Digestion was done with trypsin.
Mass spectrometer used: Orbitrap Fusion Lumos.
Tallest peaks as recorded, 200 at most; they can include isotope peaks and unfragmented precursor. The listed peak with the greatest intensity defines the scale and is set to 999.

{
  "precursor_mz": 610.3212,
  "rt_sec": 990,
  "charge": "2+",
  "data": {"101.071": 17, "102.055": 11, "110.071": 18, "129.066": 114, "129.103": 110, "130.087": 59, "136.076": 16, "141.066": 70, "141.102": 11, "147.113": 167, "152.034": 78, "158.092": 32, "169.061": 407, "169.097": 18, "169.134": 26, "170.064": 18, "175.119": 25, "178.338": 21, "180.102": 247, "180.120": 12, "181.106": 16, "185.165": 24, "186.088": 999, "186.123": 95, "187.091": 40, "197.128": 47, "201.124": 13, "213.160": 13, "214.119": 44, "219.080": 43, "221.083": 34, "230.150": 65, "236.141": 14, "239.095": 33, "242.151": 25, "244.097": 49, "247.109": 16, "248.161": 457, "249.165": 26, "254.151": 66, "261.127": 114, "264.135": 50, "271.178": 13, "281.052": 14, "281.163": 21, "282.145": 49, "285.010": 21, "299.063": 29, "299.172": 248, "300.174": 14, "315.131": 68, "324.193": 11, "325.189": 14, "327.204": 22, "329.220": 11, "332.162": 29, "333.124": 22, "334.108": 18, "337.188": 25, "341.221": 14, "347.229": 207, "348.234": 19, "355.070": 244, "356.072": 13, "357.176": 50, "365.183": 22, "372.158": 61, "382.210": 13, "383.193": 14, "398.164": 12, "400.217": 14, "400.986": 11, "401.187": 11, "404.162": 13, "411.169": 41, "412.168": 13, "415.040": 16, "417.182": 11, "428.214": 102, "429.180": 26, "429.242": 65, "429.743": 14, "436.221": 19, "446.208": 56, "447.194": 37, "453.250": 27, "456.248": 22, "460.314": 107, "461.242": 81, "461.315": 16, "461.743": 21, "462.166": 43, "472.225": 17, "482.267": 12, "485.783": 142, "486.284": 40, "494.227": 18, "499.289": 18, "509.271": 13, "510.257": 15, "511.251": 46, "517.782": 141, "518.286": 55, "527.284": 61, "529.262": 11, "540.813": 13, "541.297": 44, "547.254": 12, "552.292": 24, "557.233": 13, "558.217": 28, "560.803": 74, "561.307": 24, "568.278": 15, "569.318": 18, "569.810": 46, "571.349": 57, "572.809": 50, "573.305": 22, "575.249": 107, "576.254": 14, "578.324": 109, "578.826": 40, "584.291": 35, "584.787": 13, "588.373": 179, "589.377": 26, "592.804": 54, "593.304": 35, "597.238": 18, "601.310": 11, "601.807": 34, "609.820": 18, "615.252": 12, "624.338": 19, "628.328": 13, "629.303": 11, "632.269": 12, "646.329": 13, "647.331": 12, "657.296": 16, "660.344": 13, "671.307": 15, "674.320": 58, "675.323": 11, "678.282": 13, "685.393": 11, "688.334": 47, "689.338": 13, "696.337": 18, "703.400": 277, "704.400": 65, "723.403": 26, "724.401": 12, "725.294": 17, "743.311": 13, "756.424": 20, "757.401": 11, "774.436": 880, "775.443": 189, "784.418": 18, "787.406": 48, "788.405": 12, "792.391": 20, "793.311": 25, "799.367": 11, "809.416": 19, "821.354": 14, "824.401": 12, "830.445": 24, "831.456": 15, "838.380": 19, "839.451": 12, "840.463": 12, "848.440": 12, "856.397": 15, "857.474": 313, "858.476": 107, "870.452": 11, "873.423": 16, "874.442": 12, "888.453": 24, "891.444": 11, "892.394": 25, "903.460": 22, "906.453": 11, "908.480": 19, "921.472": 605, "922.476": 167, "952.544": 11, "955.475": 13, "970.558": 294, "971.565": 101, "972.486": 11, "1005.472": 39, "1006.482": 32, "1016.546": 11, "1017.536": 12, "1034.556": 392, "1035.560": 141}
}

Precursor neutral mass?
1218.628 Da [(m/z − 1.00728) × 2].

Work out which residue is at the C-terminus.
Lysine [K].

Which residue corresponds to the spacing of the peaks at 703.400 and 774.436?
The spacing of 71.036 matches alanine (A), whose residue mass is 71.037.

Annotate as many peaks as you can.
147.113 y1, 248.161 y2, 347.229 y3, 460.314 y4, 588.373 y5, 703.400 y6, 774.436 y7, 921.472 y8, 461.242 y8++, 1034.556 y9, 517.782 y9++, 186.088 b2, 299.172 b3, 446.208 b4, 632.269 b6, 873.423 b8, 972.486 b9, 129.103 y1-H2O, 130.087 y1-NH3, 230.150 y2-H2O, 329.220 y3-H2O, 571.349 y5-NH3, 685.393 y6-H2O, 756.424 y7-H2O, 857.474 y8-CH4SO, 903.460 y8-H2O, 429.242 y8-CH4SO++, 970.558 y9-CH4SO, 1016.546 y9-H2O, 1017.536 y9-NH3, 485.783 y9-CH4SO++, 509.271 y9-NH3++, 572.809 y10-H2O++, 169.061 b2-NH3, 281.163 b3-H2O, 282.145 b3-NH3, 382.210 b4-CH4SO, 429.180 b4-NH3, 453.250 b5-CH4SO, 568.278 b6-CH4SO, 696.337 b7-CH4SO, 743.311 b7-NH3, 809.416 b8-CH4SO, 908.480 b9-CH4SO, 158.092 a2, 271.178 a3, 578.324 precursor-CH4SO++, 601.807 precursor-NH3++, 185.165 internal-LV-CO, 201.124 internal-VT, 213.160 internal-LV, 219.080 internal-M[Oxidation]A, 242.151 internal-QL, 261.127 internal-LM[Oxidation], 315.131 internal-ADQ, 332.162 internal-LM[Oxidation]A, 334.108 internal-M[Oxidation]AD, 341.221 internal-QLV, 357.176 internal-DQL, 428.214 internal-ADQL, 447.194 internal-LM[Oxidation]AD, 456.248 internal-DQLV, 462.166 internal-M[Oxidation]ADQ, 101.071 imm Q, 170.064 b2-NH3 iso1, 187.091 b2 iso1, 249.165 y2 iso1, 300.174 b3 iso1, 348.234 y3 iso1, 429.743 y8-CH4SO++ iso1, 461.315 y4 iso1, 461.743 y8++ iso1, 486.284 y9-CH4SO++ iso1, 518.286 y9++ iso1, 578.826 precursor-CH4SO++ iso1, 589.377 y5 iso1, 704.400 y6 iso1, 775.443 y7 iso1, 858.476 y8-CH4SO iso1, 922.476 y8 iso1, 971.565 y9-CH4SO iso1, 1035.560 y9 iso1

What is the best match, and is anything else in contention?
GQLM[Oxidation]ADQLVTK
Certainty: 99%

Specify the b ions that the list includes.
b2, b3, b4, b6, b8 and b9.

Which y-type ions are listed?
y1, y2, y3, y4, y5, y6, y7, y8 and y9.

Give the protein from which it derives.
Uncharacterized protein (VC_1703, Q9KRD9), residues 147 to 157.